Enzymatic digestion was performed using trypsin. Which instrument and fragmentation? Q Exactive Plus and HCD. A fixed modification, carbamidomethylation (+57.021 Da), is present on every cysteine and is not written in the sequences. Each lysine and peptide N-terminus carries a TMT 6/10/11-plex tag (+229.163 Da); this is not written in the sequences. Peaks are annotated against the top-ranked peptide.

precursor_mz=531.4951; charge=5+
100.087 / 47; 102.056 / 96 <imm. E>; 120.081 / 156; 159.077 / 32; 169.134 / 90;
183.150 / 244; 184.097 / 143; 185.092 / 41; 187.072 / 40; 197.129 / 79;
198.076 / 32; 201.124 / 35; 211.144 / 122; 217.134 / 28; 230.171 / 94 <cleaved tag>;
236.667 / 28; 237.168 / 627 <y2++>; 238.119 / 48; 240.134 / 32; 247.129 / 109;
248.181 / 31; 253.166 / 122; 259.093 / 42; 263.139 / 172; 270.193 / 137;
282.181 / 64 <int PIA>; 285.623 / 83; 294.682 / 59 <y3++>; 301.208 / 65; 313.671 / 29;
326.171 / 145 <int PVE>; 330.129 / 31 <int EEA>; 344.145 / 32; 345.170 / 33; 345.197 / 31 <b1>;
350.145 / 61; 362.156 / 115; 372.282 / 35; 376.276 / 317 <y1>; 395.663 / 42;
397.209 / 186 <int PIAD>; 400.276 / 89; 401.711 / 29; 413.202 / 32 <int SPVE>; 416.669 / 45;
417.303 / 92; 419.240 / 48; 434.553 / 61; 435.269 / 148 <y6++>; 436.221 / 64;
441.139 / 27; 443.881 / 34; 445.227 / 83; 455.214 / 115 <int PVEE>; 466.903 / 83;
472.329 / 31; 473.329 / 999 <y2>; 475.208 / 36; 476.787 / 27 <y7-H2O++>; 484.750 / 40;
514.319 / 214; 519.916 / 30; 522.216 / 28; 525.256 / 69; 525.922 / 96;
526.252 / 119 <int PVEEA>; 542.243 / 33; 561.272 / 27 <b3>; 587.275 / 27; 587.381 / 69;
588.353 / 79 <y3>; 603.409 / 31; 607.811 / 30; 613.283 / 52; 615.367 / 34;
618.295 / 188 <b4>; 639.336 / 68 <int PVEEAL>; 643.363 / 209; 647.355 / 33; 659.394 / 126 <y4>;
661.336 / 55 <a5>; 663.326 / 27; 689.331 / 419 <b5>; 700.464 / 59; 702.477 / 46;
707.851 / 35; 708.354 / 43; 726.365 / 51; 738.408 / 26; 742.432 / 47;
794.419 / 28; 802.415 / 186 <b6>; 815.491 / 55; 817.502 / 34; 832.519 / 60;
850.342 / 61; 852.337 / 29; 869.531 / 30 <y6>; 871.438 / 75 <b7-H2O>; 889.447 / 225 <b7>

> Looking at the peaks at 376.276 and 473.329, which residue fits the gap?
Taking the difference yields 97.053, in agreement with proline (P), residue mass 97.053.

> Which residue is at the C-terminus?
Lysine, K.

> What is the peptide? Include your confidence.
DESGALSPVEEALVGTPIADPK (prob. 99%)